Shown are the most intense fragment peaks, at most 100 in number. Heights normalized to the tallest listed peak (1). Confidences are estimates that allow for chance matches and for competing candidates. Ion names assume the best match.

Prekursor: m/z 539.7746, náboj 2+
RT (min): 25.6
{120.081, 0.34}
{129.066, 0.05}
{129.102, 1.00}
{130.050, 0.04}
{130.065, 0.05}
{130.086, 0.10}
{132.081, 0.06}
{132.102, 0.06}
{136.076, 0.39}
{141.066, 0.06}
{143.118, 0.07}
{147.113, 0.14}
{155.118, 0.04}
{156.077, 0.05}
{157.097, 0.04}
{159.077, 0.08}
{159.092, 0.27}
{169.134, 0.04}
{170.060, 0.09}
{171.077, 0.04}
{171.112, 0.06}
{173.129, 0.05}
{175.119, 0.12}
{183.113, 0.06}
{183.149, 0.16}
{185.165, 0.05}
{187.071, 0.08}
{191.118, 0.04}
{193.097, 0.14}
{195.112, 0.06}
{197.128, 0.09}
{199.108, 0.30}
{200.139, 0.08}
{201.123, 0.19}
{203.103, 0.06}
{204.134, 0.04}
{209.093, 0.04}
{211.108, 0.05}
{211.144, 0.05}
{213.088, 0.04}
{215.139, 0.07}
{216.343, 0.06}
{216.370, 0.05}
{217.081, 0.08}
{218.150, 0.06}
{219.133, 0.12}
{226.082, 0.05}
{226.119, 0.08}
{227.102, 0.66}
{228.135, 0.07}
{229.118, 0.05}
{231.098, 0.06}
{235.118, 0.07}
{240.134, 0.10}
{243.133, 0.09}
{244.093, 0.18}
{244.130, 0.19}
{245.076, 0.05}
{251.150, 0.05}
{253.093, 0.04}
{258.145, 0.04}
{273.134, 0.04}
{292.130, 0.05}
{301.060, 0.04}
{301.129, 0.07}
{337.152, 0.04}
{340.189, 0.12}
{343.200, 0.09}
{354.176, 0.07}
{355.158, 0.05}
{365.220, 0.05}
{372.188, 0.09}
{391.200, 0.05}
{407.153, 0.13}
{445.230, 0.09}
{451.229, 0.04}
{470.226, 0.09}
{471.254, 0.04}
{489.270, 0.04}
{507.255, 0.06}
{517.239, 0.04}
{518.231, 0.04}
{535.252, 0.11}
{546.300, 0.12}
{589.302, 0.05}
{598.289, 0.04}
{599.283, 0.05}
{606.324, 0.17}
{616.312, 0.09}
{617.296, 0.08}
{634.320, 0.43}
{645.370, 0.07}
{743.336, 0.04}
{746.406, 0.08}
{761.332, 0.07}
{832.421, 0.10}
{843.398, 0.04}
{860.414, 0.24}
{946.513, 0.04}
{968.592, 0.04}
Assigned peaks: 219.133 is y2 +IS; 445.230 is y4 +PE; 244.130 is b2 +KD; 372.188 is b3 +Q; 535.252 is b4 +Y; 634.320 is b5 +V; 860.414 is b7 +PE; 201.123 is y2-H2O; 226.119 is b2-H2O; 227.102 is b2-NH3; 354.176 is b3-H2O; 355.158 is b3-NH3; 517.239 is b4-H2O; 518.231 is b4-NH3; 616.312 is b5-H2O; 617.296 is b5-NH3; 843.398 is b7-NH3; 507.255 is a4; 606.324 is a5; 832.421 is a7; 340.189 is int. PEI; 391.200 is int. QYV; 407.153 is int. DQY; 136.076 is Y immonium
Candidates, best first:
- KDQYVPEIS [98%]
PTMs: none | Chemical formula: C48H75N11O17 | Calculated monoisotopic mass: 1077.5342 Da | Precursor error: +0.4 ppm | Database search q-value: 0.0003 | Protein: Ribosomal protein S17e (AA0117_g1326, A0A177DY93) | Protein positions: 81-89 | Precursor neutral mass: 1077.535 Da | Termini: one end was not made by the enzyme

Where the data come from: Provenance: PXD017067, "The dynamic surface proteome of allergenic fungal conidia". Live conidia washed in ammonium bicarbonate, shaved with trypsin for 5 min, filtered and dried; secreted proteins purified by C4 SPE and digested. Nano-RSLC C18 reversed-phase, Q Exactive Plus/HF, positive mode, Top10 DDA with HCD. Recorded for this sample: organism: Alternaria alternata; material: resting conidia. Proteolysis: trypsin.